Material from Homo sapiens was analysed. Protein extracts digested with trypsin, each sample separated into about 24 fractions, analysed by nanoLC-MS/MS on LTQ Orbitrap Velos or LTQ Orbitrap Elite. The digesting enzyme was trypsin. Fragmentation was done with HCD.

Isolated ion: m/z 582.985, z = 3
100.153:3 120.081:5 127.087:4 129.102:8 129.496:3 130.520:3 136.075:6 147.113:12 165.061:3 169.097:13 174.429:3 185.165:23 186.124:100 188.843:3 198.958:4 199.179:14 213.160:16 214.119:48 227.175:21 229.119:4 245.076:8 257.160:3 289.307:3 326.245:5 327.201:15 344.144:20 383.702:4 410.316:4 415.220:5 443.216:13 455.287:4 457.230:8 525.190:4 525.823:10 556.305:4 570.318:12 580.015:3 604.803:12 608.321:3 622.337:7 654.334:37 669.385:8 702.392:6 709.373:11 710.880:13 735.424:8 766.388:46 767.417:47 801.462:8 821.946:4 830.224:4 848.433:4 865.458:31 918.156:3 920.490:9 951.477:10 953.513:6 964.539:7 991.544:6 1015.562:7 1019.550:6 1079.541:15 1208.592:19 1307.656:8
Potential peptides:
- NVLIVEDVVGTGRTM(+15.99)K - 99%
Modifications: oxidation on M15; Chemical formula: C74H131N21O25S; Calculated monoisotopic mass: 1745.9346 Da; Cleavages seen: 11 of 15; Species: Homo sapiens; Measured neutral mass: 1745.933 Da; Residues the ladder does not order: N1-V2, G12-M15
Fragment assignments: {"129.102": "y1-H2O", "147.113": "y1", "185.165": "internal-VL-CO", "186.124": "a2", "199.179": "internal-LI-CO", "213.160": "internal-VL", "214.119": "b2", "227.175": "internal-LI", "229.119": "internal-VE", "245.076": "internal-ED", "326.245": "internal-VLI", "327.201": "b3", "344.144": "internal-VED", "383.702": "y7++", "443.216": "internal-VEDV", "455.287": "internal-LIVE", "457.230": "internal-IVED", "604.803": "y11++", "608.321": "y5", "622.337": "y12-CH4SO++", "654.334": "y12++", "702.392": "y7-CH4SO", "709.373": "y6", "710.880": "y13++", "735.424": "y14-CH4SO++", "766.388": "y7", "767.417": "y14++", "801.462": "y8-CH4SO", "848.433": "y8-NH3", "865.458": "y8", "964.539": "y9", "1079.541": "y10", "1208.592": "y11", "1307.656": "y12"}